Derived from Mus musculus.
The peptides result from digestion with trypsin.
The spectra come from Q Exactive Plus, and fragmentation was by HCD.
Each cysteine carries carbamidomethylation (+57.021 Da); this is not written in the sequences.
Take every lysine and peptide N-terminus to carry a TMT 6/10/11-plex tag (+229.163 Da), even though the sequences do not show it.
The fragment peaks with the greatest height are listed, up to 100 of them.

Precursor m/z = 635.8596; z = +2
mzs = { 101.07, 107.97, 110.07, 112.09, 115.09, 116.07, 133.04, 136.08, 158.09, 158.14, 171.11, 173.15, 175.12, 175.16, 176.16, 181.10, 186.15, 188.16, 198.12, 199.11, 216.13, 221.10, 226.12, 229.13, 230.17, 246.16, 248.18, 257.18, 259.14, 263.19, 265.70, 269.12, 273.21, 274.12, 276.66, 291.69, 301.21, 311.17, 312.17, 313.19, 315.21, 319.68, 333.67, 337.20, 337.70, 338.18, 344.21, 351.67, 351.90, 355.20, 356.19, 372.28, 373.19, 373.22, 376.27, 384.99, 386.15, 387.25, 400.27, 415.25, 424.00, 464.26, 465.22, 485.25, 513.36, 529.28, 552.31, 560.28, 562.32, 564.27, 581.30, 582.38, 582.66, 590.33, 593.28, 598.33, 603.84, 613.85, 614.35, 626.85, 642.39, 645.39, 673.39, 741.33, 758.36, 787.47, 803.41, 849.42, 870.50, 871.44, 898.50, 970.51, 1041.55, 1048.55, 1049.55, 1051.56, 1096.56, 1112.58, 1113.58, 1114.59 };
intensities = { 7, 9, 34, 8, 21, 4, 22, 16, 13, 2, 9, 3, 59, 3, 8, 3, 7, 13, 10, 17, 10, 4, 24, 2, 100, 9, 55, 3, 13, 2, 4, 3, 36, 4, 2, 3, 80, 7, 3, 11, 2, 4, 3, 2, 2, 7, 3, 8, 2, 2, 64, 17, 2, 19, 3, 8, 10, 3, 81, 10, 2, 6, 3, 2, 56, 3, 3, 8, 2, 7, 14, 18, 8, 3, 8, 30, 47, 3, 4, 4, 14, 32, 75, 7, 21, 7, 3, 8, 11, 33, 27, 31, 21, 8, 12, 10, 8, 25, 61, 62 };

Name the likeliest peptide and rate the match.
AVLCPQPTR (99%)

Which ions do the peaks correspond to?
- 175.12: y1
- 373.22: y3
- 598.33: y5
- 758.36: y6
- 871.44: y7
- 970.51: y8
- 301.21: b1
- 400.27: b2
- 513.36: b3
- 673.39: b4
- 898.50: b6
- 158.09: y1-NH3
- 259.14: y2-NH3
- 356.19: y3-NH3
- 581.30: y5-NH3
- 741.33: y6-NH3
- 273.21: a1
- 372.28: a2
- 645.39: a4
- 870.50: a6
- 626.85: parent-H2O++
- 171.11: int(PT-CO)
- 181.10: int(PT-H2O)
- 198.12: int(PQ-CO)
- 199.11: int(PT)
- 226.12: int(PQ)
- 274.12: int(LC)
- 373.19: int(VLC)
- 386.15: int(CPQ)
- 101.07: imm(Q)
- 112.09: imm(R-NH3)
- 133.04: imm(C(cam))
- 230.17: whole tag

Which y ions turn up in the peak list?
y1, y3, y5, y6, y7 and y8.

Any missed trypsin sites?
None were missed.

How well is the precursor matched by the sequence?
By calculation the m/z is 635.8606, which means an error of -1.6 ppm.

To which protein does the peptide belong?
Ras-related C3 botulinum toxin substrate 2 (Rac2, Q05144), residues 175 to 183.